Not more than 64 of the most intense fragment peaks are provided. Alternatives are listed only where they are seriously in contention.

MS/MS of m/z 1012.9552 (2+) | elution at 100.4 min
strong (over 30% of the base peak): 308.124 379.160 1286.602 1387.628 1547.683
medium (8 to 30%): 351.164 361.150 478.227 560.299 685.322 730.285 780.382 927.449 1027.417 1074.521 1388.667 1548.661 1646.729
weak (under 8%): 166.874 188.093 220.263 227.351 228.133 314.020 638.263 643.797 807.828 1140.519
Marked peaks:
228.13: internal-GAV
308.12: b3
351.16: a4
361.15: b4-H2O
379.16: b4
478.23: b5
560.30: y5
638.26: b6
643.80: y11^2+
685.32: y12-H2O^2+
780.38: y7
927.45: y8
1074.52: y9
1286.60: y11
1387.63: y12
1547.68: y13
1646.73: y14
Ranking:
1. SYGAVC(cam)TPDFFGYNADLK (99%)
Share of listed intensity explained: 80%
Cleavages seen: 9 of 17
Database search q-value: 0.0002
Observed mass: 2023.896 Da
Order not shown by the fragments: S1-G3, P8-D9, G12-Y13, N14-K18

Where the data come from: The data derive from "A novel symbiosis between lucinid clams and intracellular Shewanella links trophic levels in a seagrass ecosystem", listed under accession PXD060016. Experimental condition: organism: Loripes orbiculatus with symbionts (Candidatus Thiodiazotropha taylori, Shewanella sp.); material: gill tissue; setting: intertidal seagrass sediment. Enzyme used for proteolysis: trypsin. Instrument and fragmentation method: Q Exactive HF, HCD.